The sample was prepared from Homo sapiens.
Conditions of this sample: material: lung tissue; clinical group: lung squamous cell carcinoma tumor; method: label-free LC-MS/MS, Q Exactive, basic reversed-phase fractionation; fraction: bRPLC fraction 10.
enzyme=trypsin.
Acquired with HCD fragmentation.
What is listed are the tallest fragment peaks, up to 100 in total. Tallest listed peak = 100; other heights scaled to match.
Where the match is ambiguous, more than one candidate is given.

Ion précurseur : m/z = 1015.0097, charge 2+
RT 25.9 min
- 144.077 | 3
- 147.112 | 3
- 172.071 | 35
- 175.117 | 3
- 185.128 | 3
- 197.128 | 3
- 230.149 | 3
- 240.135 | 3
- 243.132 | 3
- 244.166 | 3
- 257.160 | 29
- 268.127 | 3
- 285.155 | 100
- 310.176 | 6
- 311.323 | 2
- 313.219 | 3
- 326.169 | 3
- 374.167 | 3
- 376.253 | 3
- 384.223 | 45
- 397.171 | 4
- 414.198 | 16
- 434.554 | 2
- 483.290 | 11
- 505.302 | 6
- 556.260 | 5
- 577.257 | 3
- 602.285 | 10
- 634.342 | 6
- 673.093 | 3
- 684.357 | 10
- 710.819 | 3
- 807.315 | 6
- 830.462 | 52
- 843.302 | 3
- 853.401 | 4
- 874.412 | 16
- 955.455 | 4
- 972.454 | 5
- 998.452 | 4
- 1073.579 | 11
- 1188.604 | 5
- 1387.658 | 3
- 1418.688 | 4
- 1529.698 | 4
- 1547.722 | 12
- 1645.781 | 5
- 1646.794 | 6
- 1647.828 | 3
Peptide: [Carbamyl]-GALVVEDNDSGVPVEETKK
Confidence: very high
PTMs: carbamylation on the N-terminus
Formula: C85H141N23O34
Calculated monoisotopic mass: 2028.0011 Da
Error: +1.8 ppm
Backbone bonds with an ion: 11 of 18
Organism: Homo sapiens
Assignments: a2 (144.077), y1 (147.112), b2 (172.071), AL internal (185.128), VP internal (197.128), TK internal (230.149), a3 (257.160), b3 (285.155), PVE internal (326.169), y3 (376.253), b4 (384.223), b5 (483.290), y4 (505.302), PVEET internal (556.260), y5 (634.342), PVEETK internal (684.357), y7 (830.462), y10 (1073.579), y11 (1188.604), y14-NH3 (1529.698), y15 (1645.781), y15 M+1 (1646.794)